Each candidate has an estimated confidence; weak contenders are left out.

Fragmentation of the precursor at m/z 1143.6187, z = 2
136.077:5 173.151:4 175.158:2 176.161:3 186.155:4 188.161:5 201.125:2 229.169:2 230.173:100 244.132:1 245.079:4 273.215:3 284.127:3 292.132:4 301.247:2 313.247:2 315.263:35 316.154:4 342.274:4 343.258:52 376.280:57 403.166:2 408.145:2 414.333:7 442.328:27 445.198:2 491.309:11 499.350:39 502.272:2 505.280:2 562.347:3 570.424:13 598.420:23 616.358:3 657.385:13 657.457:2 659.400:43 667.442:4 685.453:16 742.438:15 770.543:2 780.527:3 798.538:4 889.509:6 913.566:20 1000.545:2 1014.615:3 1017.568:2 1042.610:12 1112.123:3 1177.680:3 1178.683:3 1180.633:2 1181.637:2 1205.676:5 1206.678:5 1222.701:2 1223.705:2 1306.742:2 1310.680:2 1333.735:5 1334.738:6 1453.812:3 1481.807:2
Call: (tmt)-IVGVSLDEYQFM(ox)PADK(tmt), 99%
Calculated monoisotopic mass: 2285.2019 Da | Precursor error: +9.2 ppm | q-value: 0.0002 | Neutral mass: 2285.223 Da | Order not shown by the fragments: F11-M12
Interpreted peaks:
  376.280 y1 +K(tmt)
  491.309 y2 +D
  562.347 y3 +A
  659.400 y4 +P
  343.258 b1 +(tmt)-I
  442.328 b2 +V
  499.350 b3 +G
  598.420 b4 +V
  685.453 b5 +S
  798.538 b6 +L
  913.566 b7 +D
  1042.610 b8 +E
  1205.676 b9 +Y
  1333.735 b10 +Q
  742.438 y5-CH4SO
  889.509 y6-CH4SO
  1017.568 y7-CH4SO
  1180.633 y8-CH4SO
  667.442 b5-H2O
  780.527 b6-H2O
  315.263 a1
  414.333 a2
  570.424 a4
  657.457 a5
  770.543 a6
  1014.615 a8
  1177.680 a9
  201.125 internal-SL
  244.132 internal-GVS
  245.079 internal-DE
  284.127 internal-PAD
  292.132 internal-YQ
  316.154 internal-SLD
  408.145 internal-DEY
  445.198 internal-SLDE
  136.077 imm Y
  230.173 whole tag
  1178.683 a9 13C
  1181.637 y8-CH4SO 13C
  1206.678 b9 13C
  1334.738 b10 13C

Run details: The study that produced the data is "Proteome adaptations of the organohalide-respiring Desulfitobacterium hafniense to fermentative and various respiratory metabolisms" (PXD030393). The biological material was derived from Desulfitobacterium hafniense DCB-2. Experimental condition: strain: DCB-2; material: cells; extract: OFF-Gel peptide fraction; fraction: 01. Protein digestion was performed with trypsin. Note that the data were acquired on Orbitrap Fusion Lumos with HCD fragmentation.